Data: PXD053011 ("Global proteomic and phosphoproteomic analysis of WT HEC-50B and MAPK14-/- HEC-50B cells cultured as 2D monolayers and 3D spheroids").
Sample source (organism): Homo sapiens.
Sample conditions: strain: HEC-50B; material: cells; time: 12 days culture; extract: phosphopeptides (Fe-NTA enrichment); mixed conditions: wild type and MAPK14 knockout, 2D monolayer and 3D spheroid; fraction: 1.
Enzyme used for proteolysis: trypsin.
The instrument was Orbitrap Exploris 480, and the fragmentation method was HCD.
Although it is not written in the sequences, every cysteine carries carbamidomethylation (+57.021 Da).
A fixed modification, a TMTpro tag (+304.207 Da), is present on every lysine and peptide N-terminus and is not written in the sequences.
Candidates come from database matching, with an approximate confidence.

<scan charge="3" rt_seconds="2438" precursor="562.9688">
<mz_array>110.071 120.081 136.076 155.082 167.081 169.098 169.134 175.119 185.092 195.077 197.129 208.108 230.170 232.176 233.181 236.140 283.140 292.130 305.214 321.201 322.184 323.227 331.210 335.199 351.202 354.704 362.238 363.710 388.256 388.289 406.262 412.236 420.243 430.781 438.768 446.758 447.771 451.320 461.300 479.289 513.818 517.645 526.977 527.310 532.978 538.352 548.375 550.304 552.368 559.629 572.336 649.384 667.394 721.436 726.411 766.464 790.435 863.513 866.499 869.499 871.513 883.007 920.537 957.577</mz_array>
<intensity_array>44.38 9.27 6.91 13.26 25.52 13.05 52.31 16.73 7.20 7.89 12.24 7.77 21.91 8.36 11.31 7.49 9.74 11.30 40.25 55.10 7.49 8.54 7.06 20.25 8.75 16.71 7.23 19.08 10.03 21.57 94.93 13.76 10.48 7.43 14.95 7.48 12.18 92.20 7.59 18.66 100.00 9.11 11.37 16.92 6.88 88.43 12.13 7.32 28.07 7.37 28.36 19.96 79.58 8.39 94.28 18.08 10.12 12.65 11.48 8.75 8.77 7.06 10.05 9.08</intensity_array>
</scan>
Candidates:
  TPS(ph)PGPVESK (98%)
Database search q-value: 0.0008
Source protein: Protein FAM83B (FAM83B, Q5T0W9)
Position in protein: 867-876
Taxon: Homo sapiens
Residues the ladder does not order: P2-P4
Fragment annotation:
451.320 y1
538.352 y2
667.394 y3
766.464 y4
863.513 y5
920.537 y6
406.262 b1
649.384 y3-18
572.336 b3-98
726.411 b5-98
351.202 internal-PGPV
305.214 intact tag